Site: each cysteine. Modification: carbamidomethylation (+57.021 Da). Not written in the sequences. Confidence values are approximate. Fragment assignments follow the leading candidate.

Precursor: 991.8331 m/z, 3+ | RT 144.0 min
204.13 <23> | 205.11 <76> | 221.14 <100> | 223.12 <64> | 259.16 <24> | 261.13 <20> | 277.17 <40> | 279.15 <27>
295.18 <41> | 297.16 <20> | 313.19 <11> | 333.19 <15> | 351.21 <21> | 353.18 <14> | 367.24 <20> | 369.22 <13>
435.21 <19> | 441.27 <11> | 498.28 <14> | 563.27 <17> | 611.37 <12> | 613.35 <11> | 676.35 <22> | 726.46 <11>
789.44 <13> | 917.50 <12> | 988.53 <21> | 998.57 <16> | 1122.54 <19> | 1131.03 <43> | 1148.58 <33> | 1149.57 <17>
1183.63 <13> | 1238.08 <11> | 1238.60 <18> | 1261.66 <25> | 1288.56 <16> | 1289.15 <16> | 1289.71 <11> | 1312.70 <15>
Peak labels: 498.28 = y4, 611.37 = y5, 1122.54 = y22-17^2, 1131.03 = y22^2, 1183.63 = y11, 1238.08 = y24^2, 1312.70 = y12
Best hit: TGPAATTLPDGAAAESLVESSEVAVIGFFK and a calcium ion in place of two protons (+37.947 Da), position not fixed by the fragments (40%)

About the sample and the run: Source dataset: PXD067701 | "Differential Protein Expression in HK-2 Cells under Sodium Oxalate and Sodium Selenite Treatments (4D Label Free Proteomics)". Source organism: Homo sapiens. The sample: strain: HK-2; material: cells. Protein digestion was performed with trypsin. Data were collected with HCD fragmentation on Q Exactive.